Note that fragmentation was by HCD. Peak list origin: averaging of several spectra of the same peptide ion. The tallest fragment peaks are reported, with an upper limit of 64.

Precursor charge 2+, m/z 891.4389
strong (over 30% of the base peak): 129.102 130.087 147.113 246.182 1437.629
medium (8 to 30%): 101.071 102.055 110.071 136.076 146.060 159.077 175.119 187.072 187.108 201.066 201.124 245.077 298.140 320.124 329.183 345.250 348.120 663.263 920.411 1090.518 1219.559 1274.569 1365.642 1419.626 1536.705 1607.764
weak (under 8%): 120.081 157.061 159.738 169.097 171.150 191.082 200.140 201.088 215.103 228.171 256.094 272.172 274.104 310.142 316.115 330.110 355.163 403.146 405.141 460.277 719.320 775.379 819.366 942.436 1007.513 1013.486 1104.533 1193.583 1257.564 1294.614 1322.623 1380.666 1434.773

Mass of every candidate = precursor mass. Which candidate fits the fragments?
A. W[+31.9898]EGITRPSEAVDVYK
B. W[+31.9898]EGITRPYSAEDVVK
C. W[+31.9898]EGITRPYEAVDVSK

Result: B, W[+31.9898]EGITRPYSAEDVVK. Matched fragment ions of the b and y series: 6 for A, 14 for B and 6 for C.

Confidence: secure, 98%
Labelled peaks:
102.055	immonium E
129.102	y1-H2O
130.087	y1-NH3
136.076	immonium Y
147.113	y1
159.077	int SA
187.072	int EG
187.108	int DV-CO
191.082	a1
201.088	int AE
215.103	int DV
228.171	y2-H2O
245.077	int ED
246.182	y2
316.115	int AED
320.124	a2
330.110	b2-H2O
345.250	y3
348.120	b2
403.146	int SAED
405.141	b3
460.277	y4
663.263	int PYSAED
719.320	b12++
775.379	b6
1007.513	y9
1104.533	b9-H2O
1193.583	b10
1294.614	a11
1322.623	b11
1419.626	b12-H2O
1434.773	y13
1437.629	b12
1536.705	b13